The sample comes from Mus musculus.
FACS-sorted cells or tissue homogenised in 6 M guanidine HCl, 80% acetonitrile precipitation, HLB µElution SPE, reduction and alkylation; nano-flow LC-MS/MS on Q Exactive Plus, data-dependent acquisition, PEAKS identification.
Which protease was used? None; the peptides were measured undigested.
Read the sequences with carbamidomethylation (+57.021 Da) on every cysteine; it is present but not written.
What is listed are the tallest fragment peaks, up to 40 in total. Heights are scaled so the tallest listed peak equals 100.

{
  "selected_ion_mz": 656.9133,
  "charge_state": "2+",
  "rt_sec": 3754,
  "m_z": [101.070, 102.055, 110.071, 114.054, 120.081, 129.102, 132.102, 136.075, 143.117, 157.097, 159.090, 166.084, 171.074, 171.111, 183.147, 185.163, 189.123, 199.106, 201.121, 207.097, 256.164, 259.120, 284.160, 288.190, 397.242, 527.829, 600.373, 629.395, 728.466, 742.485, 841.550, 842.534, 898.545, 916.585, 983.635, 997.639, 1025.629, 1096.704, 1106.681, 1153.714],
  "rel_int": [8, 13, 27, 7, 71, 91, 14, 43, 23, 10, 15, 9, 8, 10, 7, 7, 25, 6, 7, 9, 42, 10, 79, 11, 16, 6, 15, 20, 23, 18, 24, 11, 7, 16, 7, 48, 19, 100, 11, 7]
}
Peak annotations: {"y1": 132.102, "y2": 189.123, "y3": 288.190, "y9": 916.585, "b1": 114.054, "b2": 171.074, "b3": 284.160, "b4": 397.242, "b10": 1025.629, "y2-H2O": 171.111, "b11-H2O": 1106.681, "a3": 256.164, "a10": 997.639}
Call: [Acetyl]-AGLLKKTTGLVGL
Conf.: 99%
Modifications: acetylation on the N-terminus
Formula: C60H109N15O17
Precursor error: -0.4 ppm
Matched intensity: 34%
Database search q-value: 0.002
Species: Mus musculus
Residues whose order the peaks leave open: K5-L10